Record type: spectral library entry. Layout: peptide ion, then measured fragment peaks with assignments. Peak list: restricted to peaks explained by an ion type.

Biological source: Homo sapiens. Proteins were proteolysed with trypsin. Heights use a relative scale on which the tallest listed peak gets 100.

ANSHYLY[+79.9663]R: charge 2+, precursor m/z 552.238
410.178 / 16 <b4>
418.148 / 21 <y2>
459.697 / 18 <y6^2+>
516.715 / 36 <y7^2+>
531.235 / 52 <y3>
543.231 / 22 <parent-18^2+>
543.723 / 11 <parent-17^2+>
573.236 / 14 <b5>
676.286 / 8 <y4-18>
694.292 / 60 <y4>
831.357 / 100 <y5>
918.380 / 30 <y6>
Confidence: 99%

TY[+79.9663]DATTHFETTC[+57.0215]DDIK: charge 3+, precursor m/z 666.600
345.084 / 1 <b2>
633.279 / 1 <y10^2+>
715.226 / 1 <b6-18>
751.329 / 1 <y6>
769.848 / 1 <y13^2+>
852.377 / 1 <y7>
870.313 / 2 <b7>
981.425 / 2 <y8>
1128.490 / 1 <y9>
1229.464 / 1 <b10-18>
1467.638 / 3 <y12>
1653.707 / 6 <y14>
1738.596 / 4 <b14>
1896.742 / 3 <y15>
1997.784 / 100 <parent>
Confidence: 98%